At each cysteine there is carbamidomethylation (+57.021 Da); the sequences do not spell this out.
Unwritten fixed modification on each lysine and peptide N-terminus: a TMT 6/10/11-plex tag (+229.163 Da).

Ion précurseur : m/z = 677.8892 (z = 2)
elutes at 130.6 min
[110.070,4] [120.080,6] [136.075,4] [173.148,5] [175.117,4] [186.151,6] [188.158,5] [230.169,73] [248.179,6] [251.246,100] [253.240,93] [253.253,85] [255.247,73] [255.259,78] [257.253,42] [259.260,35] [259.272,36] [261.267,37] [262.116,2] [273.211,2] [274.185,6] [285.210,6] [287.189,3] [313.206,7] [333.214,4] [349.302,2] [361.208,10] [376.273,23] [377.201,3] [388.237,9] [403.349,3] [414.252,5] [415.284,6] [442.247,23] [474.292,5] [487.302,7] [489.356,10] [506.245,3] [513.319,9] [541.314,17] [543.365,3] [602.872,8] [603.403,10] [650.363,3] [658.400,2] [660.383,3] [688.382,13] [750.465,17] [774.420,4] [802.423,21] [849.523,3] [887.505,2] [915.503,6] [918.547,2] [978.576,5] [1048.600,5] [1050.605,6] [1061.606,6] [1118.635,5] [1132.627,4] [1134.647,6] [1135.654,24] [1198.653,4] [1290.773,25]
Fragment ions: {"376.273": "y(1) +K", "489.356": "y(2) +I", "603.403": "y(3) +N", "750.465": "y(4) +F", "978.576": "y(6) +EV", "377.201": "b(1) +M(+15.99)", "506.245": "b(2) +E", "442.247": "b(2)-CH4SO", "541.314": "b(3)-CH4SO", "688.382": "b(4)-CH4SO", "802.423": "b(5)-CH4SO", "915.503": "b(6)-CH4SO", "120.080": "Imm-F", "230.169": "cleaved tag"}
Sequence: M(+15.99)EVFNIK, 90%
Elemental formula: C56[13C]8H105N11[15N]2O16S | Calculated monoisotopic mass: 1353.7732 Da | Backbone bonds with an ion: 6 of 6 | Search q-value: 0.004 | Species: Mytilus galloprovincialis | Neutral mass: 1353.764 Da | Order not fixed by the main ion series: none

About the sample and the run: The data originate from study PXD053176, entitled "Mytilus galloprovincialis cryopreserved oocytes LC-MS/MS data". This one is from Mytilus galloprovincialis. Recorded for this sample: material: oocytes; multiplexed conditions: seawater control, DMSO 1.5 M, ethylene glycol 1.5 M, each cryoprotectant with flash freezing or monitored slow freezing; fraction: 7. Digestion of the proteins employed trypsin. The mass spectrometer used for acquisition was LTQ Orbitrap Elite.